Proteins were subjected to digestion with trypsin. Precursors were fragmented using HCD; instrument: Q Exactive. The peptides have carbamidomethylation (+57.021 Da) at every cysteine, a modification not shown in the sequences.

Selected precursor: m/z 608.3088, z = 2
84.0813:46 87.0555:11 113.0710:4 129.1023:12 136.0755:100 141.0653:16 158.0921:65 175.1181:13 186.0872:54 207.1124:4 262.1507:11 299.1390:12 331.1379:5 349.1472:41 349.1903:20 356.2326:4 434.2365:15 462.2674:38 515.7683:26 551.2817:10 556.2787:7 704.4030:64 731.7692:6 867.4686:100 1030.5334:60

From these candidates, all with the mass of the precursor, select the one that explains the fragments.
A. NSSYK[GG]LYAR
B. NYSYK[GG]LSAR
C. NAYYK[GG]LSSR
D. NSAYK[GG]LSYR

It is C, NAYYK[GG]LSSR. Series b and y, matched ions: 2 for A, 2 for B, 11 for C and 2 for D.

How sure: 0.99
Matched peaks: 87.06 [a1], 136.08 [Imm-Y], 158.09 [a2], 175.12 [y1], 186.09 [b2], 262.15 [y2], 331.14 [b3-H2O], 349.15 [b3], 434.24 [y6 2+], 462.27 [y4], 515.77 [y7 2+], 551.28 [y8 2+], 704.40 [y5], 867.47 [y6], 1030.53 [y7]